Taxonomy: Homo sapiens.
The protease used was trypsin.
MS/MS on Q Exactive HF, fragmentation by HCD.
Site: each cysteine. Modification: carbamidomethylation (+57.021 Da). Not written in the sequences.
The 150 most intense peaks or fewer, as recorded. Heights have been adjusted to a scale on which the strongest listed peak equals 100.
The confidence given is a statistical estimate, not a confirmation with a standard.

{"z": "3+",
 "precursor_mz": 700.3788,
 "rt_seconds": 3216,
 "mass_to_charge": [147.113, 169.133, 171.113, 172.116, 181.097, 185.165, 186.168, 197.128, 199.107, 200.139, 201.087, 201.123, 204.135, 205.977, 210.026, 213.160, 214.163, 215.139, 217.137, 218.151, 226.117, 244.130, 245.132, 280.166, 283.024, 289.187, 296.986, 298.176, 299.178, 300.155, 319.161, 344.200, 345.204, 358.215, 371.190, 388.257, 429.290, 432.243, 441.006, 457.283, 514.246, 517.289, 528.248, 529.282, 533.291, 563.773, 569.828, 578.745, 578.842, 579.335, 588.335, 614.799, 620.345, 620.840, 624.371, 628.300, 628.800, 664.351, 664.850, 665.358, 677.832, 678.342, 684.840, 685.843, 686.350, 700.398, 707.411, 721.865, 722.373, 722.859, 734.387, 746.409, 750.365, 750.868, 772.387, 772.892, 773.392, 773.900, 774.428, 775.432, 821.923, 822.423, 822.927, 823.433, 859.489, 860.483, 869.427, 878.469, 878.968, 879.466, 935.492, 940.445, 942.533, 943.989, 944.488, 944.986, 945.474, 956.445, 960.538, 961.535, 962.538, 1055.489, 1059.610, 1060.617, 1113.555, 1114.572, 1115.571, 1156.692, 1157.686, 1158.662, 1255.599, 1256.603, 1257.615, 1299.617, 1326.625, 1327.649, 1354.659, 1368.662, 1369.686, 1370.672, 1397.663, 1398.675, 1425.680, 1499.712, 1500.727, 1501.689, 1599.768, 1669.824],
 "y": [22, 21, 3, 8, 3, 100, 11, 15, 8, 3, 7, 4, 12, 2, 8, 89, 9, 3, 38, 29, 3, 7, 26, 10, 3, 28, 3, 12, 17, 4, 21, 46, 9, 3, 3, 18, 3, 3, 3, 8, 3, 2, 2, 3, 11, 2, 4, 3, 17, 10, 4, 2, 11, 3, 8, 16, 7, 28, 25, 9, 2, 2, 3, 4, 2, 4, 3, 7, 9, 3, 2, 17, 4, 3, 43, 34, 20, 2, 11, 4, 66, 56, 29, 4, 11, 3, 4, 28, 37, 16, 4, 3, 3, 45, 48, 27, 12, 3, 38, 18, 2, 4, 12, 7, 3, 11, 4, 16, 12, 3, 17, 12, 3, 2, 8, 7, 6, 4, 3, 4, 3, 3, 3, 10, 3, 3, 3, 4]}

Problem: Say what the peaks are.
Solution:
* 147.11 = y1+
* 218.15 = y2+
* 289.19 = y3+
* 388.26 = y4+
* 588.34 = y6+
* 774.43 = y8+
* 1114.57 = y11+
* 664.35 = y13++
* 721.87 = y14++
* 772.39 = y15++
* 821.92 = y16++
* 878.47 = y17++
* 943.99 = y18++
* 213.16 = b2+
* 344.20 = b3+
* 457.28 = b4+
* 200.14 = y2-H2O+
* 201.12 = y2-NH3+
* 533.29 = b10-NH3++
* 185.17 = a2+
* 429.29 = a4+
* 171.11 = int. VA
* 201.09 = int. AE
* 217.14 = int. IM-CO
* 226.12 = int. PQ
* 245.13 = int. IM
* 300.16 = int. VAE
* 358.22 = int. IMI
* 371.19 = int. AEVA
* 186.17 = a2+ isotope
* 214.16 = b2+ isotope
* 345.20 = b3+ isotope
* 664.85 = y13++ isotope
* 722.37 = y14++ isotope
* 772.89 = y15++ isotope
* 773.39 = y15++ 2nd isotope
* 773.90 = y15++ 3rd isotope
* 775.43 = y8+ isotope
* 822.42 = y16++ isotope
* 822.93 = y16++ 2nd isotope
* 823.43 = y16++ 3rd isotope
* 878.97 = y17++ isotope
* 879.47 = y17++ 2nd isotope
* 944.49 = y18++ isotope
* 944.99 = y18++ 2nd isotope
* 1115.57 = y11+ isotope

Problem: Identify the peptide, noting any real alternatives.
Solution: VIMIVTDGRPQDSVAEVAAK
Conf.: near certain, 99%
Not ruled out: nothing close

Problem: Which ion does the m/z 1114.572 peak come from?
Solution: The peak at m/z 1114.572 is the ion y11+, which here means the last 11 residues (PQDSVAEVAAK), charge 1+.